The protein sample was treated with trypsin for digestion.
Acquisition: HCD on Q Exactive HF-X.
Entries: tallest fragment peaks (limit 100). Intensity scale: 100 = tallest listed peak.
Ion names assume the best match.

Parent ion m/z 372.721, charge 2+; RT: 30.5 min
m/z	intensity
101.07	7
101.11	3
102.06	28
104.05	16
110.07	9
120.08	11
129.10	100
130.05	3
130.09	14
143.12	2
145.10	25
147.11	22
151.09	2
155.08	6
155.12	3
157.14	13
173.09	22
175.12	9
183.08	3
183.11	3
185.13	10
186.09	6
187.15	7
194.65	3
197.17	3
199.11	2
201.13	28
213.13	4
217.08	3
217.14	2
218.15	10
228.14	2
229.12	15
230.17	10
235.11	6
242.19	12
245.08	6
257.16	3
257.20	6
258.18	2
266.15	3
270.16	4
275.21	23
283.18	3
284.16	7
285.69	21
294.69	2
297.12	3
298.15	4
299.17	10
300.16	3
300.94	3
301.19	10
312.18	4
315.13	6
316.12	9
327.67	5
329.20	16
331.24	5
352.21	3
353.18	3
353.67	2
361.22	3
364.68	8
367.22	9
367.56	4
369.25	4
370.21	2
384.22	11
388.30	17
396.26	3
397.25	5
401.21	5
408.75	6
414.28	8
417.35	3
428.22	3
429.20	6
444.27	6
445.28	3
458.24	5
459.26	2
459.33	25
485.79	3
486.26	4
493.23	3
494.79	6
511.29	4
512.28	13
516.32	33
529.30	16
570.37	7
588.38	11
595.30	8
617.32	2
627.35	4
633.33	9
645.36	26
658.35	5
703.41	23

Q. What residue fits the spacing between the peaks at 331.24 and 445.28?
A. Here the gap is 114.04, a match for asparagine (N) with its residue mass of 114.04.

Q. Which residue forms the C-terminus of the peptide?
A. Lysine (K).

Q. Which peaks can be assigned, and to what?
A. {"147.11": "y1 +K", "218.15": "y2 +A", "331.24": "y3 +L", "445.28": "y4 +N", "516.32": "y5 +A", "645.36": "y6 +E", "229.12": "b2 +VE", "300.16": "b3 +A", "129.10": "y1-H2O", "130.09": "y1-NH3", "627.35": "y6-H2O", "201.13": "a2", "101.11": "Imm-K", "102.06": "Imm-E"}

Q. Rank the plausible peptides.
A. VEANLAK [0.99]

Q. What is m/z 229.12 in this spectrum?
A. m/z 229.12, ion b2, the first 2 residues (VE), charge 1+.